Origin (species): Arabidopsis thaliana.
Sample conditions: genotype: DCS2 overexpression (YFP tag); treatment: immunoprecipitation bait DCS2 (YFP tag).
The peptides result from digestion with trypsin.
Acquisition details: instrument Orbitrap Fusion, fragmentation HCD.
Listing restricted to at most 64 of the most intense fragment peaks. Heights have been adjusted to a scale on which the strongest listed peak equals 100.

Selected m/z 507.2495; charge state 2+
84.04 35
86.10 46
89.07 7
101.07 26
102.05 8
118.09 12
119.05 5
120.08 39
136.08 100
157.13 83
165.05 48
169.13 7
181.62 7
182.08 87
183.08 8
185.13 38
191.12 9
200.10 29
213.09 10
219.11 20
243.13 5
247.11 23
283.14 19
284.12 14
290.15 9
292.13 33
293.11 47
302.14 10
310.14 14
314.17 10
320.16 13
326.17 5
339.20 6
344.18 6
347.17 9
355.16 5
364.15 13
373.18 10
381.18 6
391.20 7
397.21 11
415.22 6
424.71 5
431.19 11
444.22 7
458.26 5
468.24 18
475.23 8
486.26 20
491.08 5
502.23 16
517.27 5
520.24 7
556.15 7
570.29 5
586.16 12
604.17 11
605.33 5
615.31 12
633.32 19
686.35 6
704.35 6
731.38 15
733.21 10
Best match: ALETAFAQY
Confidence: 99%
Modifications: none
Calculated mass: 1012.4866 Da
Intensity explained: 74%
Cleavages seen: 7 of 8
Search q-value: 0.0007
Measured neutral mass: 1012.484 Da
Cleavage: one end was not made by the enzyme
Order not shown by the fragments: A1-L2
Peak annotations:
182.08  y1
310.14  y2
381.18  y3
185.13  b2
314.17  b3
415.22  b4
486.26  b5
633.32  b6
704.35  b7
292.13  y2-H2O
293.11  y2-NH3
364.15  y3-NH3
397.21  b4-H2O
468.24  b5-H2O
615.31  b6-H2O
686.35  b7-H2O
157.13  a2
458.26  a5
191.12  internal AF-CO
200.10  internal AQ
219.11  internal AF
243.13  internal LE
284.12  internal ETA-H2O
290.15  internal AFA
302.14  internal ETA
320.16  internal TAF
326.17  internal LET-H2O
344.18  internal LET
347.17  internal FAQ
391.20  internal TAFA
84.04  immonium E-H2O
86.10  immonium L/I
101.07  immonium Q
102.05  immonium E
120.08  immonium F
136.08  immonium Y